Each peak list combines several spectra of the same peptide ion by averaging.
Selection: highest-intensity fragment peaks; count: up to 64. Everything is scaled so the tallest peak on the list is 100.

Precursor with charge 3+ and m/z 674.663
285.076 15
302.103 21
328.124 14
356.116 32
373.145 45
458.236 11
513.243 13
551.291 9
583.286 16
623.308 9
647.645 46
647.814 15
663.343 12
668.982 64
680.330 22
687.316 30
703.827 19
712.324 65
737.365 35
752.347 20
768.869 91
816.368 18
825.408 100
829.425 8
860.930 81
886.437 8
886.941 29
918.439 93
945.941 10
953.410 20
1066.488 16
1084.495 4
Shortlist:
1. WDALLEEVIHEHVEM[Oxidation]R (0.99)
Modifications: oxidation on M15
Theoretical neutral mass: 2020.9677 Da
Intensity explained: 72%
Backbone bonds with an ion: 11 of 15
Protein: Cytochrome P450 71C3 (CYP71C3, P93703)
Explained peaks: 687.32 = y5, 816.37 = y6, 953.41 = y7, 1066.49 = y8, 583.29 = y9++, 647.81 = y10++, 712.32 = y11++, 768.87 = y12++, 825.41 = y13++, 860.93 = y14++, 918.44 = y15++, 302.10 = b2, 373.15 = b3, 551.29 = y9-CH4SO++, 680.33 = y11-CH4SO++, 886.44 = y15-CH4SO++, 668.98 = p-NH3+++

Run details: Species: Zea mays. The fragments were produced by CID.